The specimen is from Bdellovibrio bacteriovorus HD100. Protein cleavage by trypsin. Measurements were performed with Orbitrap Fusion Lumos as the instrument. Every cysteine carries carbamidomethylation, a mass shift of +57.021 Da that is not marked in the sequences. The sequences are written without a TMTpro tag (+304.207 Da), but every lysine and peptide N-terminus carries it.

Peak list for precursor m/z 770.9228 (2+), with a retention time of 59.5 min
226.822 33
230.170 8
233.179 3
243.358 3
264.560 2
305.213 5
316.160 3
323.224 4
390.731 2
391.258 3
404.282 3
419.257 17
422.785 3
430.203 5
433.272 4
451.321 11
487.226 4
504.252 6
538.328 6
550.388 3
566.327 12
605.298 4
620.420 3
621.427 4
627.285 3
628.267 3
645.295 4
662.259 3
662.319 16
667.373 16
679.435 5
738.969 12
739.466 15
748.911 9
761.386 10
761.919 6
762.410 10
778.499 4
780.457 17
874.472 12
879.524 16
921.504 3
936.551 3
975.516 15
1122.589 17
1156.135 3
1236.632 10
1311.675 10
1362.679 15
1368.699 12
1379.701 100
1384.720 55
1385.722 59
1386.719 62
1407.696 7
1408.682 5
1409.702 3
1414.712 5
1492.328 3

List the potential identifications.
NFTLVGTGNTGR
P(correct): 0.99

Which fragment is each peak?
305.213 → whole tag
316.160 → y3-NH3
391.258 → a1
419.257 → b1
430.203 → y4-NH3
487.226 → y5-NH3
504.252 → y5
538.328 → a2
566.327 → b2
605.298 → y6
645.295 → y7-NH3
662.319 → y7
667.373 → b3
761.386 → y8
761.919 → prec-H2O++
762.410 → prec-NH3++
780.457 → b4
874.472 → y9
879.524 → b5
936.551 → b6
975.516 → y10
1122.589 → y11

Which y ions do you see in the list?
y5, y6, y7, y8, y9, y10 and y11.

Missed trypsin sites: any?
None.

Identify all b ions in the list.
b1, b2, b3, b4, b5 and b6.

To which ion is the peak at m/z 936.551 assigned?
Identity of m/z 936.551: b6 - the first 6 residues (NFTLVG), charge 1+.